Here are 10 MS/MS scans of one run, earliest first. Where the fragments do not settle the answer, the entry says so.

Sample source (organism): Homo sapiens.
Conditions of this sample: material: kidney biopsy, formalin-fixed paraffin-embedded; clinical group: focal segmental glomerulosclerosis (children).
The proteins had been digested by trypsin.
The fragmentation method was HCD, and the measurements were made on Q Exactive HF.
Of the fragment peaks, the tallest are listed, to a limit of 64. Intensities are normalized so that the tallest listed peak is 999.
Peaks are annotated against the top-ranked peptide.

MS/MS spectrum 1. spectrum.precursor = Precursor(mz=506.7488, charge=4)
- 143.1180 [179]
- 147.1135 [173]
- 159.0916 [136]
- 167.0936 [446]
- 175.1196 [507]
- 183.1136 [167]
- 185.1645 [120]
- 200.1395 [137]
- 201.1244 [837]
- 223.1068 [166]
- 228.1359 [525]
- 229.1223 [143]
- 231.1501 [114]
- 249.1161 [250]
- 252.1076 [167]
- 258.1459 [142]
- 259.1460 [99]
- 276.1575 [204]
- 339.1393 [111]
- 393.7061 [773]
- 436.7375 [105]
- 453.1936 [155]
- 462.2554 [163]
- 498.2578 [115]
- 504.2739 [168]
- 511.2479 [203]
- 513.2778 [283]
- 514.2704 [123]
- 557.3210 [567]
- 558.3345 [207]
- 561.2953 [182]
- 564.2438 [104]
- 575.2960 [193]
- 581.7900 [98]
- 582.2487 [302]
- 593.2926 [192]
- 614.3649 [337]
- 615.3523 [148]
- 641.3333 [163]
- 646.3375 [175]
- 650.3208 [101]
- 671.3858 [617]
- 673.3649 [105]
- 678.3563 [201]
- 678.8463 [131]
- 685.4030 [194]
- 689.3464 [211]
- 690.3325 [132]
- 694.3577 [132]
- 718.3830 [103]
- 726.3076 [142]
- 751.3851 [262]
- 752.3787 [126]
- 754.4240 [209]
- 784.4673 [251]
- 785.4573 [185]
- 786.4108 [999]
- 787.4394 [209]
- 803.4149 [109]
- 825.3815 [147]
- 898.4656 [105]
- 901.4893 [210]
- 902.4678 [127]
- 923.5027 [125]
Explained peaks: y1 +R = 175.1196; y4 +PWV = 557.3210; y5 +K = 685.4030; y7 +HT = 923.5027; y7++ = 462.2554; y9++ +DM[+15.9949] = 593.2926; y11++ +GL = 678.3563; b2 +H[+57.0215]G = 252.1076; b3 +S = 339.1393; b5 +WG = 582.2487; b7 +SG = 726.3076; y9-CH4SO++ = 561.2953; y10-NH3++ = 641.3333; a1 = 167.0936; SGL internal = 258.1459; TKPW internal = 513.2778; immonium W = 159.0916
Possible identities:
  H[+57.0215]GSWGSGLDM[+15.9949]HTKPWVR [40%]
  [+57.0215]-HGSWGSGLDM[+15.9949]HTKPWVR [30%]
  another sequence or form [30%]

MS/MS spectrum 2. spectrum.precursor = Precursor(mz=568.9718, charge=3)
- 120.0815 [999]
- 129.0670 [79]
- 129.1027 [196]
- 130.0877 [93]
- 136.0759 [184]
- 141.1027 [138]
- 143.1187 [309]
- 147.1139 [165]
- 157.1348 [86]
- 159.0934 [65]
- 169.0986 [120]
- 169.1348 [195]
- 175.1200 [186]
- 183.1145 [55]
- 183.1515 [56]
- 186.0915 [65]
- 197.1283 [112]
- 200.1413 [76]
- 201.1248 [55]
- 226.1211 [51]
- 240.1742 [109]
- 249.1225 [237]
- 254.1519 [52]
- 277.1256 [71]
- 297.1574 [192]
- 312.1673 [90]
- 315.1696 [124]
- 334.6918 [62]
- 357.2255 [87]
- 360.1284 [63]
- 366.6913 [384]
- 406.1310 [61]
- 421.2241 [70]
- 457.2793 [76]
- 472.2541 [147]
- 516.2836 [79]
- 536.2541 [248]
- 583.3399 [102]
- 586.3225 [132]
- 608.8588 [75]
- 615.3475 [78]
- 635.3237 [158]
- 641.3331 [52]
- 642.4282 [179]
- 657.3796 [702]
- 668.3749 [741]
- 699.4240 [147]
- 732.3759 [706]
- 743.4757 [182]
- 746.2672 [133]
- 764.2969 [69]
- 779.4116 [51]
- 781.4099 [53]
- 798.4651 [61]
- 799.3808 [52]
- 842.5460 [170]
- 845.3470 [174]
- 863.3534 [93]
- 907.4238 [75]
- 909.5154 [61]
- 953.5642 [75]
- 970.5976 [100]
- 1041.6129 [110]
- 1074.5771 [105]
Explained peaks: y3 +PQA = 315.1696; y4 +K[+14.0157] = 457.2793; y5 +E = 586.3225; y7 +VI = 798.4651; y9 +FE = 1074.5771; y10++ +K[+14.0157] = 608.8588; y11++ +P = 657.3796; y13++ +ED = 779.4116; b7 = 907.4238; y3-H2O = 297.1574; y8-H2O = 909.5154; a2 = 249.1225; PK[+14.0157]FE internal = 516.2836; immonium F = 120.0815
Possible identities:
  FEDPK[+14.0157]FEVIEK[+14.0157]PQA [85%]
  another sequence or form [15%]
Share of listed intensity explained: 29%
Species: Homo sapiens

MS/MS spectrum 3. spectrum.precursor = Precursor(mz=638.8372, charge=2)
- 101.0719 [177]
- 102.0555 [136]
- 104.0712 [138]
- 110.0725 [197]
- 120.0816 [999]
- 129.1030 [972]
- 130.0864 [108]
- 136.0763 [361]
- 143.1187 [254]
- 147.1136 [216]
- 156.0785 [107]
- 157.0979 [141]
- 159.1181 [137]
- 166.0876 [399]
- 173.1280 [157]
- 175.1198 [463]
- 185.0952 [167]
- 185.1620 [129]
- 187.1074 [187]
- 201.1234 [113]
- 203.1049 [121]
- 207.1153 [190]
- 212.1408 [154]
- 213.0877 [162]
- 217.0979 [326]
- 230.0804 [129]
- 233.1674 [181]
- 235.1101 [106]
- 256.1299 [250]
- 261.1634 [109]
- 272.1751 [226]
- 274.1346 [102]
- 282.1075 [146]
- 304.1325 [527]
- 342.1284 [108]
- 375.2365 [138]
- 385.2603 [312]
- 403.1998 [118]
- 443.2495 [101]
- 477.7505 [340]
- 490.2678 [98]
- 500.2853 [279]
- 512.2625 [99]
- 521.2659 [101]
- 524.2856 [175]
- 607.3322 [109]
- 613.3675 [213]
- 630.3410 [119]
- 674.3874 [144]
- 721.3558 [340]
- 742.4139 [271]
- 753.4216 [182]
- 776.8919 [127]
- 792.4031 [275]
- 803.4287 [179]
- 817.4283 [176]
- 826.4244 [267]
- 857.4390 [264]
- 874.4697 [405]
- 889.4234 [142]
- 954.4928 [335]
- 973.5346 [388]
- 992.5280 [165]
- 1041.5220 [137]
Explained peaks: y1 +R = 175.1198; y3 +IS = 375.2365; y4 +D = 490.2678; y6 +AL = 674.3874; y7 +E = 803.4287; y8 +A = 874.4697; y9 +V = 973.5346; b1 +[+57.0215]-V = 157.0979; b2 +M[+15.9949] = 304.1325; b3 +V = 403.1998; y8-NH3 = 857.4390; a1 = 129.1030; immonium E = 102.0555
Possible identities:
  [+57.0215]-VM[+15.9949]VAEALDISR [90%]
Share of listed intensity explained: 28%
Species: Homo sapiens

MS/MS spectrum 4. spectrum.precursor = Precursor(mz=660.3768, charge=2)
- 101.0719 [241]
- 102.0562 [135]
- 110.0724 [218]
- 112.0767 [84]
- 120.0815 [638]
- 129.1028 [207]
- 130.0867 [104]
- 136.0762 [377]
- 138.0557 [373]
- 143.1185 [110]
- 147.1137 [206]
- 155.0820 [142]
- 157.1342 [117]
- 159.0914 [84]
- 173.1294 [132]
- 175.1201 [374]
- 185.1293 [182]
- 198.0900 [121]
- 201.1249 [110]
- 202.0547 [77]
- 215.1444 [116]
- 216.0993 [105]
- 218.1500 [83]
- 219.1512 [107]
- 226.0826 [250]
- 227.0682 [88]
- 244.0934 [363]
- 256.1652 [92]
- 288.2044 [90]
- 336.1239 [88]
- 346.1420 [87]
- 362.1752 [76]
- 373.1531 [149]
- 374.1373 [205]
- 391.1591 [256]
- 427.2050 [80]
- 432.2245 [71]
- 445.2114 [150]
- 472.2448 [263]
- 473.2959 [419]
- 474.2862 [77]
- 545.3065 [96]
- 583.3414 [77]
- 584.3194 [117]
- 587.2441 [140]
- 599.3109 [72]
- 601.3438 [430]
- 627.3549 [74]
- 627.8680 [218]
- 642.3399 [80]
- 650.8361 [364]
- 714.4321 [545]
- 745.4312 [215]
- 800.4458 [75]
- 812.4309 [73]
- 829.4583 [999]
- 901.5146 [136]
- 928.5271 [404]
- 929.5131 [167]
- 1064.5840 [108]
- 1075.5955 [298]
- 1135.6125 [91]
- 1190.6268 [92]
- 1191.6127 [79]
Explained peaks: y1 +R = 175.1201; y3 +QE = 432.2245; y4 +L = 545.3065; y6 +SI = 745.4312; y7 +K[+27.9949] = 901.5146; y8 +Y = 1064.5840; y9 +A = 1135.6125; b2 +IA = 185.1293; b3 +A = 256.1652; a2 = 157.1342; immonium Q = 101.0719; immonium E = 102.0562; immonium Y = 136.0762
Possible identities:
  IAAYK[+27.9949]SILQER [75%]
  another sequence or form [25%]

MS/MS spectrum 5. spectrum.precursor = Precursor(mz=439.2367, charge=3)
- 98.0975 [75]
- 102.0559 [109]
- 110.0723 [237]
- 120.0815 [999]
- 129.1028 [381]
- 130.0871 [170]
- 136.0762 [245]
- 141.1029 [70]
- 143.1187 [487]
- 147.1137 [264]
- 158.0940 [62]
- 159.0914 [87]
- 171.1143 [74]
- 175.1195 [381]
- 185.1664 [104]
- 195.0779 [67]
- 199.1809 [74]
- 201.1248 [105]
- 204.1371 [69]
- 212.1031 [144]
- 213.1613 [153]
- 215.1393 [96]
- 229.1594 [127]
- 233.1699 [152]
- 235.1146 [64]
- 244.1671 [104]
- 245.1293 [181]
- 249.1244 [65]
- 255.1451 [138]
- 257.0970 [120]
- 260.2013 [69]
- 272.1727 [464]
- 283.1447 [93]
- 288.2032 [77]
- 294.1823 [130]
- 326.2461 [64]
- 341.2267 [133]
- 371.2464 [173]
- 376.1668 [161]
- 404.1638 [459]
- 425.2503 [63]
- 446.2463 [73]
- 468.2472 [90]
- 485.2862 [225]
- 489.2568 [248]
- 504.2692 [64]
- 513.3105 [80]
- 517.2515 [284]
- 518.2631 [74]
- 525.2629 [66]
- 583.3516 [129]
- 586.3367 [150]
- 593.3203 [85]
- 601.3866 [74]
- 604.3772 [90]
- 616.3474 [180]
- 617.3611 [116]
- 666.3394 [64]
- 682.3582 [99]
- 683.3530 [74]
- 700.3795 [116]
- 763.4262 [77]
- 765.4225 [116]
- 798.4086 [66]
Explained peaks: y1 +R = 175.1195; y2 +P = 272.1727; y3 +V = 371.2464; y4 +N = 485.2862; y5 +T = 586.3367; y6 +N = 700.3795; b2 +[+27.9949]-PM = 257.0970; b3 +F = 404.1638; b4 +I = 517.2515; y1-NH3 = 158.0940; y2-NH3 = 255.1451; y6-H2O = 682.3582; y6-NH3 = 683.3530; a3 = 376.1668; a4 = 489.2568; IV-CO internal = 185.1664; IV internal = 213.1613; immonium F = 120.0815
Possible identities:
  [+27.9949]-PMFIVNTNVPR [90%]
Share of listed intensity explained: 44%
Species: Homo sapiens

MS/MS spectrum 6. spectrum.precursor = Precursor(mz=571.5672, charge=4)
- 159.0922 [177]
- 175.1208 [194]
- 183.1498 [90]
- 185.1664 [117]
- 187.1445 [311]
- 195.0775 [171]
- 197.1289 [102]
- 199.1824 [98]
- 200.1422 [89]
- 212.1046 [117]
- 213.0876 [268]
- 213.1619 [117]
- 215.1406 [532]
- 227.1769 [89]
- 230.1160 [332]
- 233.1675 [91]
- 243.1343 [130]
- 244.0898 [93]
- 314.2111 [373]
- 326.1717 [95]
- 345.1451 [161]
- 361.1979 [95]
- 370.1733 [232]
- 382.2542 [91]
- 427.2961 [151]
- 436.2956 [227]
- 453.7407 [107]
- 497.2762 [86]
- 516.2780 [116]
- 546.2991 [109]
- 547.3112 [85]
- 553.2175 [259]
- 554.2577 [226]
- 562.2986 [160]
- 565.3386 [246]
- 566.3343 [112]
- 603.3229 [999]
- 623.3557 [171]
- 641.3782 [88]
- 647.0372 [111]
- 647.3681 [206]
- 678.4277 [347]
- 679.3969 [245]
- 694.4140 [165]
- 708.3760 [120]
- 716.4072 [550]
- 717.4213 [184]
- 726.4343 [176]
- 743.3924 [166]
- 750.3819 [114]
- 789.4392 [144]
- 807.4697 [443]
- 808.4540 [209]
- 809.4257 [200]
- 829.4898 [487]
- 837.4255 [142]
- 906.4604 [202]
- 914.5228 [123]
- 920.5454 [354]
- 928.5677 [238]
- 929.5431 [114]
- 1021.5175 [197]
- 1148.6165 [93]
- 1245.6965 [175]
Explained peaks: none made
Possible identities: no peptide assigned

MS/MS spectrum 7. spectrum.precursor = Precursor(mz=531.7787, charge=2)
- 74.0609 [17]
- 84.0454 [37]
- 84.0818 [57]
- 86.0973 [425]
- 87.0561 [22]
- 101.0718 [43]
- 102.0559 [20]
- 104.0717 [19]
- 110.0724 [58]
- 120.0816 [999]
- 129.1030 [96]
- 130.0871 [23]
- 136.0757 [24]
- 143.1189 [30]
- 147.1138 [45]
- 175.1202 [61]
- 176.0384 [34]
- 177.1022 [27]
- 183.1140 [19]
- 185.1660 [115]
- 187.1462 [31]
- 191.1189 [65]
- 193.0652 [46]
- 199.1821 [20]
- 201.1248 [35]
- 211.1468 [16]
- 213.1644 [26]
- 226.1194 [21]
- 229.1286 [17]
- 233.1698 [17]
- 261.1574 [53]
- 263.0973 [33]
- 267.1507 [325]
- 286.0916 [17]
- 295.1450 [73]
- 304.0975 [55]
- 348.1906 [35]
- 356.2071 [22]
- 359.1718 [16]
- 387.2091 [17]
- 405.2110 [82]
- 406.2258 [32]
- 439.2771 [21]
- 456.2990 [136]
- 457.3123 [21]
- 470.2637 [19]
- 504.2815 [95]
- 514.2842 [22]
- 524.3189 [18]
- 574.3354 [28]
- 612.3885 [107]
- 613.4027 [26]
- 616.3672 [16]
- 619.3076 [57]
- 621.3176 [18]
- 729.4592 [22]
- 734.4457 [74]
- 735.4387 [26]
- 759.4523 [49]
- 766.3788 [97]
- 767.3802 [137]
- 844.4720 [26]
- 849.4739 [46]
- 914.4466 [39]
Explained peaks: y1 +R = 175.1202; y4 +PLA = 456.2990; y6 +GV = 612.3885; y7 +F = 759.4523; b1 +[+27.9949]-M[+15.9949] = 176.0384; b2 +Q = 304.0975; y2-NH3 = 229.1286; b2-H2O = 286.0916; PL internal = 211.1468; immonium Q-NH3 = 84.0454; immonium L/I = 86.0973; immonium Q = 101.0718; immonium F = 120.0816
Possible identities:
  [+27.9949]-M[+15.9949]QFGVPLAR [50%]
  another sequence or form [50%]

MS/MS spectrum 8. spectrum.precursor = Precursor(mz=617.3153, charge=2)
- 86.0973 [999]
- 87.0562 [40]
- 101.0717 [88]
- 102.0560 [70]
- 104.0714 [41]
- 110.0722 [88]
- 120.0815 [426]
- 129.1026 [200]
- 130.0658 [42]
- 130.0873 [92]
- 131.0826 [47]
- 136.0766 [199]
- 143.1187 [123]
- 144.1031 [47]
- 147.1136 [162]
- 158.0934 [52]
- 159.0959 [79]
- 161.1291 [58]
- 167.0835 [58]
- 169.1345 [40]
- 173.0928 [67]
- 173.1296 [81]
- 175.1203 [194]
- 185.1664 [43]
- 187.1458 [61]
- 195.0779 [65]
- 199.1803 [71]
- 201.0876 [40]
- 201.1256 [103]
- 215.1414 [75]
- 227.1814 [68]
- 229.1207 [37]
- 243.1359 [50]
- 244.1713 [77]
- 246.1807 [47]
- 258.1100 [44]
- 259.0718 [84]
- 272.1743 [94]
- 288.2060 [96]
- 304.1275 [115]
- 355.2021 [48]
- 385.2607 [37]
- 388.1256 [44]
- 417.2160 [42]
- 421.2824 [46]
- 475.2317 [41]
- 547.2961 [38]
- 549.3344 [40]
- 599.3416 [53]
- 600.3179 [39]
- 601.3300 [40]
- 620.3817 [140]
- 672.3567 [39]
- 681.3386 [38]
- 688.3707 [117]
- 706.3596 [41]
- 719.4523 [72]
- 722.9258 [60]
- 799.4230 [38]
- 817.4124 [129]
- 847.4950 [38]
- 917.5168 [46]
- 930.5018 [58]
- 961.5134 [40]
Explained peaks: y1 +R = 175.1203; y2 +P = 272.1743; y3 +L = 385.2607; y5 +SE = 601.3300; y6 +S = 688.3707; y7 +E = 817.4124; y8 +L = 930.5018; b2 +[+27.9949]-QF = 304.1275; b3 +L = 417.2160; y1-NH3 = 158.0934; immonium L/I = 86.0973; immonium Q = 101.0717; immonium E = 102.0560; immonium F = 120.0815
Possible identities:
  [+27.9949]-QFLESSELPR [85%]
  another sequence or form [15%]
Share of listed intensity explained: 43%
Species: Homo sapiens

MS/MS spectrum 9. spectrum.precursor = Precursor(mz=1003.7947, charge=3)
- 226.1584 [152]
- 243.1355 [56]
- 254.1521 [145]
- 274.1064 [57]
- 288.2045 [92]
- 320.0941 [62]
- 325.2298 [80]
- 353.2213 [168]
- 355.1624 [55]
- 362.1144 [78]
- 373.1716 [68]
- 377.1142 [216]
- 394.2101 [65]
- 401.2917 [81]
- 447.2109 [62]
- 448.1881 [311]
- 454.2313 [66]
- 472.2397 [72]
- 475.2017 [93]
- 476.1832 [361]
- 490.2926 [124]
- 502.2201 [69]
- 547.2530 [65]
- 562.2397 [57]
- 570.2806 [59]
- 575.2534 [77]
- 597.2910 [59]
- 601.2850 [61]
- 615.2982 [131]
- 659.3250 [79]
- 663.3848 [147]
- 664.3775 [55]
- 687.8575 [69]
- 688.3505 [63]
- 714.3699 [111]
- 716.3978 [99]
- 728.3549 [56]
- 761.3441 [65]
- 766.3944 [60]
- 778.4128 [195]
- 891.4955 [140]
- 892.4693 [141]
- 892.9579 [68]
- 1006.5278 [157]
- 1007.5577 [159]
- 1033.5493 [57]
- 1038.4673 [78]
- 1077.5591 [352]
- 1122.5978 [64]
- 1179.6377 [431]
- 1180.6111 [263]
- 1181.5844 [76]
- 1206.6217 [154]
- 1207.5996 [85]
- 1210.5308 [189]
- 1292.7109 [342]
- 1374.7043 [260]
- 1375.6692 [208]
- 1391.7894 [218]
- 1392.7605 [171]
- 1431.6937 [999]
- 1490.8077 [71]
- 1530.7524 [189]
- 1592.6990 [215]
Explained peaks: y5 = 659.3250; y8 +YTD = 1038.4673; y10 +GD = 1210.5308; y14 = 1592.6990; b3 +C[+39.9949]AF = 362.1144; b4 +I = 475.2017; b5 +S = 562.2397; b7 +QA = 761.3441; a4 = 447.2109
Possible identities:
  C[+39.9949]AFISQASATM[+15.9949]HLPATIGDYTDFYSSR [30%]
  C[+39.9949]AFISQASATMHLP[+15.9949]ATIGDYTDFYSSR [5%]
  another sequence or form [65%]

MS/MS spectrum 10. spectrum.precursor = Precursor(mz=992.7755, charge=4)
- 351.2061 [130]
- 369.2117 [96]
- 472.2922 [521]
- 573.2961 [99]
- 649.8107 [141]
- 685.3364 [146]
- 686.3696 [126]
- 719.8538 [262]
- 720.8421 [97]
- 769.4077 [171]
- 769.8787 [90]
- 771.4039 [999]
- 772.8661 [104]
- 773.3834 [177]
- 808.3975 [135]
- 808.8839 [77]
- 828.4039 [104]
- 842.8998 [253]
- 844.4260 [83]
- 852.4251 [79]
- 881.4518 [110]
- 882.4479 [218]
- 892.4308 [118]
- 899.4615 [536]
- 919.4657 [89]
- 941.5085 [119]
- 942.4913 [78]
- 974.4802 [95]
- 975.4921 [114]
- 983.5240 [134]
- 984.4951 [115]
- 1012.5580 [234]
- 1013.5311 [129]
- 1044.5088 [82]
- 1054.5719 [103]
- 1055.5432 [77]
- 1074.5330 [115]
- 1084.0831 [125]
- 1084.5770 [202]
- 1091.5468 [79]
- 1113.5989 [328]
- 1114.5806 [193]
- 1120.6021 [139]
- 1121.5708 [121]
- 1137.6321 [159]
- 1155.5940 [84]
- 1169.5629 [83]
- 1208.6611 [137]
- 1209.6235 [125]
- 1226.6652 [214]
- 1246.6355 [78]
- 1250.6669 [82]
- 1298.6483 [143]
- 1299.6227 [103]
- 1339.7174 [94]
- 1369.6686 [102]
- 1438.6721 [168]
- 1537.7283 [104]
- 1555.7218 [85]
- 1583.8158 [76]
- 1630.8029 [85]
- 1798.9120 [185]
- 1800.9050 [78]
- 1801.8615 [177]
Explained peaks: none made
Possible identities: no reliable match